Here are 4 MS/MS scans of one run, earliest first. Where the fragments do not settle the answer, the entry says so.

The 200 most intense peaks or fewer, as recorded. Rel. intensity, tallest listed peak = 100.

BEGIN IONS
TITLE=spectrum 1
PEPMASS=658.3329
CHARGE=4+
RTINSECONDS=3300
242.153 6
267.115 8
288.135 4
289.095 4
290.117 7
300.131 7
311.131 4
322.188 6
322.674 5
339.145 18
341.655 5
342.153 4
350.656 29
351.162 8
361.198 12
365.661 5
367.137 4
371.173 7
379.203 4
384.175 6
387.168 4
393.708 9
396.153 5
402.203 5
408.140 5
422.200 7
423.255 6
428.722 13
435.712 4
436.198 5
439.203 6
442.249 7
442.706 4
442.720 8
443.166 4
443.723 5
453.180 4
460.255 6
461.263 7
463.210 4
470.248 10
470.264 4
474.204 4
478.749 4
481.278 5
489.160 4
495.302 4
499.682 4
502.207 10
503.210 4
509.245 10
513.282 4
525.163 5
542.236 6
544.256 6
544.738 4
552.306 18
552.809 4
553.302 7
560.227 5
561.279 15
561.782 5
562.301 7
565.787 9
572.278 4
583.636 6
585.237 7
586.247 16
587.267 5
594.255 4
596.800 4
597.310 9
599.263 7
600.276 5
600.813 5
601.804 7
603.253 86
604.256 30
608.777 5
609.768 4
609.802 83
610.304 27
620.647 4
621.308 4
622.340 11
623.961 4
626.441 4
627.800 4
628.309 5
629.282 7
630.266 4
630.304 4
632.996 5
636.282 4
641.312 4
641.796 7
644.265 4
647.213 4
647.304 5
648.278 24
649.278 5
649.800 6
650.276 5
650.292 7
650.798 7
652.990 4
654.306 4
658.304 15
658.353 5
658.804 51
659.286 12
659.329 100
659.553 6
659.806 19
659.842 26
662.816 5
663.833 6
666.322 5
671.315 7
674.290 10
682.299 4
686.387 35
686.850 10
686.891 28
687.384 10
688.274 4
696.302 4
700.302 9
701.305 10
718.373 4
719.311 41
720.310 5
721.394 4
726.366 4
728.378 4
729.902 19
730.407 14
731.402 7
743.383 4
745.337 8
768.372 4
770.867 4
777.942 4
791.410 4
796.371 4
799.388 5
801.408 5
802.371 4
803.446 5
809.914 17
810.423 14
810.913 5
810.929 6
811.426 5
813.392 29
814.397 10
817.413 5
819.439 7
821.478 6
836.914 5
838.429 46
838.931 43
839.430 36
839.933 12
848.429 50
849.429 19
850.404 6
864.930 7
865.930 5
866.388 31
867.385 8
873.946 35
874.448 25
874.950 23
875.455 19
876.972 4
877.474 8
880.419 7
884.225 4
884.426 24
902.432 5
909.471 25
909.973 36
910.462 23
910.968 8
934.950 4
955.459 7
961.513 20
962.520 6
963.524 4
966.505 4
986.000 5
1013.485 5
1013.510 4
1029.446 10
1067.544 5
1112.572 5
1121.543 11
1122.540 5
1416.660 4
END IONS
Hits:
  SNHYTPIAAGC[+57.0215]SPLQRPIDE[+14.0157]YVK (0.70)
  SNHYTPIAAGC[+57.0215]SPLQRPIDEYVK[+14.0157] (0.05)
Too few site-determining ions to place the modification firmly.
Precursor neutral mass: 2629.302 Da
Ion assignments for the leading candidate:
m/z 289.095: internal-AGC[+57.0215]
m/z 339.145: b3
m/z 341.655: b6-H2O(2+)
m/z 342.153: b6-H2O(2+) iso1
m/z 350.656: b6(2+)
m/z 442.720: b8(2+)
m/z 495.302: internal-PLQR
m/z 502.207: b4
m/z 503.210: b4 iso1
m/z 552.306: y4
m/z 585.237: b5-H2O
m/z 603.253: b5
m/z 604.256: b5 iso1
m/z 650.292: y5-NH3
m/z 682.299: b6-H2O
m/z 686.387: y11(2+)
m/z 686.891: y11(2+) iso1
m/z 700.302: b6
m/z 721.394: y12-NH3(2+)
m/z 729.902: y12(2+)
m/z 730.407: y12(2+) iso1
m/z 796.371: b7-NH3
m/z 799.388: b15(2+)
m/z 801.408: y13-NH3(2+)
m/z 809.914: y13(2+)
m/z 810.423: y13(2+) iso1
m/z 810.929: y13(2+) iso2
m/z 811.426: y13(2+) iso3
m/z 813.392: b7
m/z 814.397: b7 iso1
m/z 838.429: y14(2+)
m/z 838.931: y14(2+) iso1
m/z 839.430: y14(2+) iso2
m/z 839.933: y14(2+) iso3
m/z 848.429: y22(3+)
m/z 864.930: y15-H2O(2+)
m/z 873.946: y15(2+)
m/z 874.448: y15(2+) iso1
m/z 874.950: y15(2+) iso2
m/z 875.455: y15(2+) iso3
m/z 877.474: y7
m/z 884.426: b8
m/z 909.471: y16(2+)
m/z 909.973: y16(2+) iso1
m/z 955.459: b9

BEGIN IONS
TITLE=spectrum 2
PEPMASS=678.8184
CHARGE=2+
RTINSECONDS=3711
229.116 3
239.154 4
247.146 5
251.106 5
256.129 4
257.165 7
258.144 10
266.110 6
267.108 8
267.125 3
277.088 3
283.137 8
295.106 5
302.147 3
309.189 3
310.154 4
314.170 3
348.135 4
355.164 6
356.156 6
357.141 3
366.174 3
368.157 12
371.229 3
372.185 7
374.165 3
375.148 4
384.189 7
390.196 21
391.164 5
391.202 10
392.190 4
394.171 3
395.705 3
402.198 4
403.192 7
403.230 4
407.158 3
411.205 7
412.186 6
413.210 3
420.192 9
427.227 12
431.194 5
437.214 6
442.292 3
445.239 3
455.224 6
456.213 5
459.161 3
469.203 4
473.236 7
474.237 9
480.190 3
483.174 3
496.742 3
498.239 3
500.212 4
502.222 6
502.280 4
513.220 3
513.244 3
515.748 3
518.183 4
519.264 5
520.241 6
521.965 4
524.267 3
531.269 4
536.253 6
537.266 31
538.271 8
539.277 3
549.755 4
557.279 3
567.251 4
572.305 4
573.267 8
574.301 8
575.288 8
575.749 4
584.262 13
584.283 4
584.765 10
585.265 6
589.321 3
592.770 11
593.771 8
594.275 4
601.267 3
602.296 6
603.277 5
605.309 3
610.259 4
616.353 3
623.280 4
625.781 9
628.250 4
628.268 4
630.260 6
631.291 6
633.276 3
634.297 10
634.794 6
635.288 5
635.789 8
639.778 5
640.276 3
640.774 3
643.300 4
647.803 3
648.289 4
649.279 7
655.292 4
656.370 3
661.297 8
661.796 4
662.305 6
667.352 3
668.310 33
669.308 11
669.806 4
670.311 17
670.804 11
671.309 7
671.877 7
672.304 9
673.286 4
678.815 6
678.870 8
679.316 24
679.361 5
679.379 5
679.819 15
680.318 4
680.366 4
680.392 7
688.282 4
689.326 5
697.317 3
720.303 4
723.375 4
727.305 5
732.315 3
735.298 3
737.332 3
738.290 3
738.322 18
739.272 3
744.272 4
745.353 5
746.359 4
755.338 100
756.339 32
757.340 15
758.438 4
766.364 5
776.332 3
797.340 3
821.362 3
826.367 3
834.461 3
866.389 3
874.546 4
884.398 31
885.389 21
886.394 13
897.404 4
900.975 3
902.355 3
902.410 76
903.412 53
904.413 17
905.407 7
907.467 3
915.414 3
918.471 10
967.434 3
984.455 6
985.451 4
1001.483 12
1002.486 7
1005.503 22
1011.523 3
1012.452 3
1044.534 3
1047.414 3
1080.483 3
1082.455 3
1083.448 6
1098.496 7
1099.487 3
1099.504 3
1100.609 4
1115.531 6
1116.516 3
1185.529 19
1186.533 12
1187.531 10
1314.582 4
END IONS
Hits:
  AT[-18.0106]SNVFSMFDQK (0.65)
  ATS[-18.0106]NVFSMFDQK (0.25)
Too few site-determining ions to place the modification firmly.
Precursor neutral mass: 1355.622 Da
Ion assignments for the leading candidate:
m/z 247.146: internal-VF
m/z 258.144: y2-NH3
m/z 356.156: b4
m/z 372.185: y3-H2O
m/z 384.189: internal-T[-18.0106]SNV
m/z 390.196: y3
m/z 391.164: internal-FDQ
m/z 391.202: y3 iso1
m/z 437.214: b5-H2O
m/z 455.224: b5
m/z 513.220: internal-FSMF
m/z 519.264: y4-H2O
m/z 520.241: y4-NH3
m/z 537.266: y4
m/z 538.271: y4 iso1
m/z 539.277: y4 iso2
m/z 549.755: y9-NH3(2+)
m/z 574.301: a6
m/z 584.283: b6-H2O
m/z 592.770: y10-H2O(2+)
m/z 602.296: b6
m/z 634.297: y11-H2O(2+)
m/z 634.794: y11-H2O(2+) iso1
m/z 643.300: y11(2+)
m/z 668.310: y5
m/z 669.308: y5 iso1
m/z 670.311: precursor-NH3(2+)
m/z 672.304: b7-NH3
m/z 678.815: precursor(2+)
m/z 689.326: b7
m/z 737.332: y6-H2O
m/z 738.322: y6-NH3
m/z 755.338: y6
m/z 756.339: y6 iso1
m/z 757.340: y6 iso2
m/z 884.398: y7-H2O
m/z 885.389: y7-NH3
m/z 886.394: y7-NH3 iso1
m/z 902.410: y7
m/z 903.412: y7 iso1
m/z 904.413: y7 iso2
m/z 967.434: b9
m/z 984.455: y8-NH3
m/z 985.451: y8-NH3 iso1
m/z 1001.483: y8
m/z 1002.486: y8 iso1
m/z 1082.455: b10
m/z 1098.496: y9-NH3
m/z 1099.504: y9-NH3 iso1
m/z 1115.531: y9
m/z 1185.529: y10-NH3
m/z 1186.533: y10-NH3 iso1
m/z 1187.531: y10-NH3 iso2

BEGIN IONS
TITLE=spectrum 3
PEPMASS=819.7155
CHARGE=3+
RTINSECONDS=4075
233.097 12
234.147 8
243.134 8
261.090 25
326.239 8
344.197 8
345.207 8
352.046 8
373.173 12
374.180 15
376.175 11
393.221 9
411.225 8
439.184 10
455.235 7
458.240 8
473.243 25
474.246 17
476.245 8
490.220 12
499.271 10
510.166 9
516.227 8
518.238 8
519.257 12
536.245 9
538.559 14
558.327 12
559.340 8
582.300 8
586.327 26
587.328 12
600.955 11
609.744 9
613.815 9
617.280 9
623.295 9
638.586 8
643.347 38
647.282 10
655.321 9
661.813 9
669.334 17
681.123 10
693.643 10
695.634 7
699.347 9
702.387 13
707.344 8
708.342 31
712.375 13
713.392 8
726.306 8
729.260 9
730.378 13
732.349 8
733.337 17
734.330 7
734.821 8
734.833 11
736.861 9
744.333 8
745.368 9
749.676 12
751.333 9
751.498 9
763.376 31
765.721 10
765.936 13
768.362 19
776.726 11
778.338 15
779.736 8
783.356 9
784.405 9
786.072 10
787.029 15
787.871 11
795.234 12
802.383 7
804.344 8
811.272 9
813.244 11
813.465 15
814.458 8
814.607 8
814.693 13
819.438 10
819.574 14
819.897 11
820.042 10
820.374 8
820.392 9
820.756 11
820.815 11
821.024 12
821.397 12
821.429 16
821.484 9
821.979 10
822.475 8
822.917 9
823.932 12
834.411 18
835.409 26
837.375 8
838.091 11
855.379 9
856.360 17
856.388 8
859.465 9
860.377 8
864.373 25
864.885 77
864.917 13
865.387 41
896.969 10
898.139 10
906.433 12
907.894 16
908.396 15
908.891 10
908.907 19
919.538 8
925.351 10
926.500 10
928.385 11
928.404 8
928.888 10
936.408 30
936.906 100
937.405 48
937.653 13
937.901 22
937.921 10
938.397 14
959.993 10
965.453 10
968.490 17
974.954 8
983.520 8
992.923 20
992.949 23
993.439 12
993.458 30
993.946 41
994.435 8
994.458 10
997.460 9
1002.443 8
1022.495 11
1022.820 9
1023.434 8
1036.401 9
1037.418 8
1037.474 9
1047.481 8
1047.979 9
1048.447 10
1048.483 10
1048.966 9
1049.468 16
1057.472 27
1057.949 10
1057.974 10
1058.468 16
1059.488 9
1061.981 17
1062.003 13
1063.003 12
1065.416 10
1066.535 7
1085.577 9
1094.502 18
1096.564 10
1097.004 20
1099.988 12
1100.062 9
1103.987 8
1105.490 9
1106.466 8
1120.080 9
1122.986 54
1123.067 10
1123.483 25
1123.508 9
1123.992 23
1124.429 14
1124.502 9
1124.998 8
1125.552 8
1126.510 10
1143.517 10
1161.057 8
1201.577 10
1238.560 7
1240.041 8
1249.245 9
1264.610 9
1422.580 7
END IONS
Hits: no peptide assigned
Precursor neutral mass: 2456.125 Da

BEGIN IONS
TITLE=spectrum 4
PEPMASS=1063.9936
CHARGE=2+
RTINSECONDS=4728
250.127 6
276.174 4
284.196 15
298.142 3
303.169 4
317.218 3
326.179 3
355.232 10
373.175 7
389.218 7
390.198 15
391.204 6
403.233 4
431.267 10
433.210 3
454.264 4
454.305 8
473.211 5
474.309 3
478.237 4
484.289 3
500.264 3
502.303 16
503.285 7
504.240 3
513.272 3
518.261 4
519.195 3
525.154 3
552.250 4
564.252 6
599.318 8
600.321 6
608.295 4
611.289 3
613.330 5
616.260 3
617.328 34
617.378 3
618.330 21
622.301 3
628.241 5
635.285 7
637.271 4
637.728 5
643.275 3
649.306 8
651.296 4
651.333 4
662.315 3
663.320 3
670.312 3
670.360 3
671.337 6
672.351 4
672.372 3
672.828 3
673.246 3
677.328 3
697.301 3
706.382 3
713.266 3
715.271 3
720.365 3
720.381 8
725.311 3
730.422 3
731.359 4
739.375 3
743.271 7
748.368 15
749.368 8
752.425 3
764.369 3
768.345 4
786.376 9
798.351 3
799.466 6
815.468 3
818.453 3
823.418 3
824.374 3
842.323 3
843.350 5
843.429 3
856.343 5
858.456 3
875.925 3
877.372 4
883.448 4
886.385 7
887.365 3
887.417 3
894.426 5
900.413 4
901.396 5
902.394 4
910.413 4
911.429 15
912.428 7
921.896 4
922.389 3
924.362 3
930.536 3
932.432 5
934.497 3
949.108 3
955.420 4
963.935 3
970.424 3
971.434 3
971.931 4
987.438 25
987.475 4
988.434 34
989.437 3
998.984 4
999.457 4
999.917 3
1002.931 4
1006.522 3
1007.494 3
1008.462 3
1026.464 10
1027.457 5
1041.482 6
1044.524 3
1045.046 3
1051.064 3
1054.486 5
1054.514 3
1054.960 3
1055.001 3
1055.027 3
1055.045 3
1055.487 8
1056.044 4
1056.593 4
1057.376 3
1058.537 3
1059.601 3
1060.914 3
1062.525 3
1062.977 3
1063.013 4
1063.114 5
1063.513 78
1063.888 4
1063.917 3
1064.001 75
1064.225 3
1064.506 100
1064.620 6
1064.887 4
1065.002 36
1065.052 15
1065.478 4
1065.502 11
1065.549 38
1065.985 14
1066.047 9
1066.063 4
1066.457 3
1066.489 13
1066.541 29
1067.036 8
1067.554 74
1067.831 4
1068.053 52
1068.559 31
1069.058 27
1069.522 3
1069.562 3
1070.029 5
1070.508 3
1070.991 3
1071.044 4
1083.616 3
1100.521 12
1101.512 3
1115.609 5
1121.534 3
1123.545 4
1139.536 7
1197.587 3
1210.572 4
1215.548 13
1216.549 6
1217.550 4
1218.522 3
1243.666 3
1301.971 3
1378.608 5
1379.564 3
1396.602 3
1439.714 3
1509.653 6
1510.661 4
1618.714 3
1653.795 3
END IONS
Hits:
  LAVAFDMYDISDDGQ[-17.0265]IDQK (0.70)
Precursor neutral mass: 2125.973 Da
Ion assignments:
m/z 284.196: b3
m/z 355.232: b4
m/z 373.175: y3-NH3
m/z 389.218: internal-AVAF
m/z 390.198: y3
m/z 391.204: y3 iso1
m/z 433.210: internal-VAFD
m/z 474.309: a5
m/z 484.289: b5-H2O
m/z 502.303: b5
m/z 503.285: y4
m/z 599.318: b6-H2O
m/z 600.321: b6-H2O iso1
m/z 617.328: b6
m/z 618.330: b6 iso1
m/z 671.337: y6
m/z 748.368: b7
m/z 749.368: b7 iso1
m/z 768.345: y7-H2O
m/z 786.376: y7
m/z 901.396: y8
m/z 902.394: y8 iso1
m/z 911.429: b8
m/z 912.428: b8 iso1
m/z 970.424: y9-H2O
m/z 971.434: y9-H2O iso1
m/z 971.931: y17(2+)
m/z 988.434: y9
m/z 989.437: y9 iso1
m/z 1008.462: b9-H2O
m/z 1026.464: b9
m/z 1054.960: precursor-H2O(2+)
m/z 1055.487: precursor-NH3(2+)
m/z 1121.534: b10-H2O
m/z 1139.536: b10

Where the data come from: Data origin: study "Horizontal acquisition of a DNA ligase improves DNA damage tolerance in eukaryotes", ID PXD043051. The sample material stems from Adineta vaga. Experimental condition: material: whole animal soluble protein extract. The peptides come from proteins digested with trypsin. The mass spectrometer was timsTOF Pro.